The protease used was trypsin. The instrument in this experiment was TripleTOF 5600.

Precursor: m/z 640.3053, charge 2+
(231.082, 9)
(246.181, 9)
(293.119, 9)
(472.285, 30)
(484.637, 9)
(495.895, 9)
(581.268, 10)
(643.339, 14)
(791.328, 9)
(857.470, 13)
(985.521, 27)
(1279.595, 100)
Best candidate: M[+15.9949]M[+15.9949]QLTGNPEVK - high, 99%
Modifications: oxidation on M1 and oxidation on M2; Molecular formula: C52H90N14O19S2; Precursor mass error: +1.0 ppm; Bonds covered: 4 of 10; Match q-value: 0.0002; Taxon: Escherichia coli; Neutral mass: 1278.596 Da; Order not shown by the fragments: L4-T5, G6-E9, V10-K11
Peak labels: 246.181 y2 | 643.339 y6 | 857.470 y8 | 985.521 y9 | 1279.595 parent